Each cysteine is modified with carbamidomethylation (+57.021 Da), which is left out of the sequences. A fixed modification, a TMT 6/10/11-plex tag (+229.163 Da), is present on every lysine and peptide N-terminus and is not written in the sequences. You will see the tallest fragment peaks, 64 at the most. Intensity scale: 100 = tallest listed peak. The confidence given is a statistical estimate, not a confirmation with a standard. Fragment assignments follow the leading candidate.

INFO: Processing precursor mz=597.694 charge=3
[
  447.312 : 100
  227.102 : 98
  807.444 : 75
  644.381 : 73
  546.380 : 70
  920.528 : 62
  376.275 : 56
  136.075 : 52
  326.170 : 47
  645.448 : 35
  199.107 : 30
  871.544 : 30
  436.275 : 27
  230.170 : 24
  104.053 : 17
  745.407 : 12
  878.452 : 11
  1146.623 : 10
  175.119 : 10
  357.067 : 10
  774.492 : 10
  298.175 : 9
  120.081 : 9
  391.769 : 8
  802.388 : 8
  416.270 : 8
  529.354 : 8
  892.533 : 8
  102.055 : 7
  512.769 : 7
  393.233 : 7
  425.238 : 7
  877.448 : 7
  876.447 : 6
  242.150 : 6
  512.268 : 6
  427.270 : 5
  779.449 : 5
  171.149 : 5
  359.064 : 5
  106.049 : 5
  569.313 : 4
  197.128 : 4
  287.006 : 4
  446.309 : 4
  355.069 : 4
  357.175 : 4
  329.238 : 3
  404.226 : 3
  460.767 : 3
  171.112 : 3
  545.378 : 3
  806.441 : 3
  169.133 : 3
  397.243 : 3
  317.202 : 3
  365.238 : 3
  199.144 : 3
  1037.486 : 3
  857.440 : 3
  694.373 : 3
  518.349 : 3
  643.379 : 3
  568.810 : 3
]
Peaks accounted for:
376.275  y1
447.312  y2
546.380  y3
645.448  y4
774.492  y5
871.544  y6
436.275  y6 2+
317.202  b1
416.270  b2
529.354  b3
644.381  b4
807.444  b5
920.528  b6
1146.623  b8
427.270  y6-H2O 2+
779.449  a5
892.533  a6
171.112  int. VA
171.149  int. VV-CO
199.107  int. PE-CO
199.144  int. VV
227.102  int. PE
326.170  int. PEV
425.238  int. PEVV
102.055  E immonium
136.075  Y immonium
230.170  tag ion
Assignment: SVLDYLPEVVAK (near certain, 99%)
PTMs: only the fixed ones; Chemical formula: C78[13C]8H141N15[15N]2O23; Theoretical neutral mass: 1790.0595 Da; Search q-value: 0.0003; Measured neutral mass: 1790.060 Da

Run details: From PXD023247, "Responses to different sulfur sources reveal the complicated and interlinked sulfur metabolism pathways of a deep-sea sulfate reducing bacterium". Sample: Oceanidesulfovibrio marinus. The proteins had been digested by trypsin. Precursors were fragmented using HCD; instrument: Q Exactive Plus.